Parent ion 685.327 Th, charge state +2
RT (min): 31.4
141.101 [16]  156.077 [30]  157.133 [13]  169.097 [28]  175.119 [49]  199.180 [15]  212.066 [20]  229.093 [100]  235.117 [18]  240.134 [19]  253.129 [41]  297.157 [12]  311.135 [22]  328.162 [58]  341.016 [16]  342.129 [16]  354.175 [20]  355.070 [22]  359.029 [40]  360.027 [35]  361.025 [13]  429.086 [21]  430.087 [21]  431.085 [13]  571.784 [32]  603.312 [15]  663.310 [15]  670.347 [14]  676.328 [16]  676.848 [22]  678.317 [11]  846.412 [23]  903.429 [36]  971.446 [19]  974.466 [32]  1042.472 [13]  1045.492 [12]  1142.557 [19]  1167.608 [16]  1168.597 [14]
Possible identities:
* NNVAPDELYTPH, probability 99%
Calculated monoisotopic mass: 1368.6310 Da
Matched intensity: 37%
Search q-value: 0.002
Protein: Lanosterol synthase (LSS, P48449)
Protein positions: 278-289
Termini: one end was not made by the enzyme
Order not fixed by the main ion series: P5-Y9
Marked peaks: {"156.077": "y1", "212.066": "b2-NH3", "229.093": "b2", "235.117": "y2-H2O", "253.129": "y2", "311.135": "b3-NH3", "328.162": "b3", "342.129": "int. PDE", "354.175": "y3", "971.446": "y8", "1042.472": "y9"}

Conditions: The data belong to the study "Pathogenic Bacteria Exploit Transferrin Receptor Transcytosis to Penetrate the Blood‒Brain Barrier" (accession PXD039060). Material from Homo sapiens was analysed. The sample: strain: HBMEC (human brain microvascular endothelial cells). Proteins were subjected to digestion with trypsin. Note that the data were acquired on Q Exactive HF with HCD fragmentation.